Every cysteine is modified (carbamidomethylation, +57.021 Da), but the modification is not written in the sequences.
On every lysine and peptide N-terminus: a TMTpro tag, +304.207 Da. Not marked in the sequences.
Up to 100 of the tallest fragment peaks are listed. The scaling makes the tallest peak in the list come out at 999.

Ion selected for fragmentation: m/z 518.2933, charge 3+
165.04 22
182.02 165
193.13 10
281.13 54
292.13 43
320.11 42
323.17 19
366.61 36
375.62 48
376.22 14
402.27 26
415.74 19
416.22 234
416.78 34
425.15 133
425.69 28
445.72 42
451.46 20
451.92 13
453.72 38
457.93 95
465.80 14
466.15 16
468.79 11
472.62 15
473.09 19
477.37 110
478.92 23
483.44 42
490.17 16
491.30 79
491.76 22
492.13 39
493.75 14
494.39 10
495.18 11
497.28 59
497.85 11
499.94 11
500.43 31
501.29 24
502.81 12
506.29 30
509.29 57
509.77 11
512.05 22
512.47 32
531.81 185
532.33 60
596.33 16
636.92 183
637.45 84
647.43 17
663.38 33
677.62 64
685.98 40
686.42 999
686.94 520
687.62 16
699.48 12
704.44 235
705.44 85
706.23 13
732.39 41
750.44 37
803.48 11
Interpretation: AASESVGRPIVY - 99%
Modifications: only the fixed ones; Chemical formula: C63[13C]7H114N16[15N]2O21; Calculated monoisotopic mass: 1551.8581 Da; Intensity explained: 57%; Bonds covered: 7 of 11; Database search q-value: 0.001; Protein's organism: Streptomyces formicae; Neutral mass: 1551.858 Da; Stretches of unproven order: A1-E4, P9-I10
Fragment ions:
  182.02 y1
  281.13 y2
  491.30 y4
  704.44 y6
  402.27 y7 2+
  445.72 y8 2+
  663.38 b4
  750.44 b5
  425.15 b6 2+
  453.72 b7 2+
  531.81 b8 2+
  636.92 b10 2+
  686.42 b11 2+
  732.39 b5-H2O
  416.22 b6-H2O 2+
  506.29 a3
  705.44 y6 M+1

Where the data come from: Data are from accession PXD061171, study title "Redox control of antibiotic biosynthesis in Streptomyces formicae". The sample was taken from Streptomyces formicae. Sample conditions: material: whole-cell biomass; medium: SFM agar; time: 5 days growth. The proteins were cleaved with trypsin. Note that the data were acquired on Orbitrap Eclipse with CID fragmentation. Fragment tolerance: 0.5 m/z.